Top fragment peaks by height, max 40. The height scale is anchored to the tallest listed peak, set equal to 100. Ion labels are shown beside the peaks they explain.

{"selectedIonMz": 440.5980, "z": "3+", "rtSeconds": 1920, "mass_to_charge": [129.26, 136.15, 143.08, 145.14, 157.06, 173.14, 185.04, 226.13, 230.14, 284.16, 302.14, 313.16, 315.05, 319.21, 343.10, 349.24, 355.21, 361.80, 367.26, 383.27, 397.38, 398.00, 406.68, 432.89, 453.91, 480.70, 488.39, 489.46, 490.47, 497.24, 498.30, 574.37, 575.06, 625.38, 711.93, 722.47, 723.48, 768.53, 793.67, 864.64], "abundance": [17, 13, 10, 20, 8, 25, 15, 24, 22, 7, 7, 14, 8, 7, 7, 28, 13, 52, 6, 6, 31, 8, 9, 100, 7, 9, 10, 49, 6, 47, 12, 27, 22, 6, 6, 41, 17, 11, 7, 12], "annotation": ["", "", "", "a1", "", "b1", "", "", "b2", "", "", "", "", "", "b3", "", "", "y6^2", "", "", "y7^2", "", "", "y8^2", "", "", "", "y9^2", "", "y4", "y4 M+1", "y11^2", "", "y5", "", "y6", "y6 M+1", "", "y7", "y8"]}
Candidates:
1. (+43.01)-EGLIAAPKPKPR (highly likely, 90%)
PTMs: carbamylation on the N-terminus
Molecular formula: C59H102N18O16
Precursor mass error: +0.0 ppm
Intensity explained: 64%
Cleavages seen: 8 of 11
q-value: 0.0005
Measured neutral mass: 1318.772 Da

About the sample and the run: Sample origin: Methylorubrum extorquens PA1. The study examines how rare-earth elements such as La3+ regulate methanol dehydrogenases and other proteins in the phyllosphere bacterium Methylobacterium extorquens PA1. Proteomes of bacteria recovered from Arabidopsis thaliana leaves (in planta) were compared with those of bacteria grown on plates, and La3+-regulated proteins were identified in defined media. Sample conditions: strain: PA1; material: bacterial cells. Peptides were generated by digestion with trypsin. Precursors were fragmented using HCD; instrument: Orbitrap Fusion. Fragment masses are of low resolution, good to about 0.5 m/z.